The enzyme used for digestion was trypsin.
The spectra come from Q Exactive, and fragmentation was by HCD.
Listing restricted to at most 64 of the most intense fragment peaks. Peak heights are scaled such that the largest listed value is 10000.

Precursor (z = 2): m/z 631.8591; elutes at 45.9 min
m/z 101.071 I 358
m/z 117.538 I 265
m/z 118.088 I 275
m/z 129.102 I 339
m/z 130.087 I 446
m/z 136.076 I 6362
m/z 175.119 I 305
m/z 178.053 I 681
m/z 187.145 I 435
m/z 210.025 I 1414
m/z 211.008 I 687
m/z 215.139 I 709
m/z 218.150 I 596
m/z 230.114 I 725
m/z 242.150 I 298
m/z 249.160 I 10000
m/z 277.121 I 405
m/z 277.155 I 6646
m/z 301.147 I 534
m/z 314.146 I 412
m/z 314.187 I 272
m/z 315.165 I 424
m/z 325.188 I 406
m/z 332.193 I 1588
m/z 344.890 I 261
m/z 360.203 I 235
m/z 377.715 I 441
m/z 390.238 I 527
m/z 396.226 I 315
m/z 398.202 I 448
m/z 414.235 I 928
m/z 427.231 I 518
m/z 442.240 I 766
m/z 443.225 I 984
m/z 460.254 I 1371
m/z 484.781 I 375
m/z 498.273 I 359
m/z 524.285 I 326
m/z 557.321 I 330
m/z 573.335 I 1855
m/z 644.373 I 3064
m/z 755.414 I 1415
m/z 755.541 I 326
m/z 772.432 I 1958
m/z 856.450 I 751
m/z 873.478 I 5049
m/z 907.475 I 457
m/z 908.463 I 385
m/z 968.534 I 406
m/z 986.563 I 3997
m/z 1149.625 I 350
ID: LYLTQALQNAK
Conf.: secure
Mods: none; Chemical formula: C57H95N15O17; Precursor error: +0.5 ppm; Bonds covered: 9 of 10; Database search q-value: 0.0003; Precursor neutral mass: 1261.704 Da; Order not shown by the fragments: A10-K11
Annotation: a2 = 249.160, b2 = 277.155, imm(Y) = 136.076, y8 = 873.478, y9 = 986.563, y6 = 644.373, y7 = 772.432, y5 = 573.335, y3 = 332.193, y4 = 460.254, y4-NH3 = 443.225, internal LTQA = 414.235, y4-H2O = 442.240, y8-NH3 = 856.450, internal TQ = 230.114, internal LT = 215.139, y2 = 218.150, b3 = 390.238, internal ALQN = 427.231, y1-NH3 = 130.087, internal LT-CO = 187.145, y3-NH3 = 315.165, internal QNA = 314.146, y9-H2O^2 = 484.781, imm(Q) = 101.071, y10 = 1149.625, y1-H2O = 129.102, internal LQ = 242.150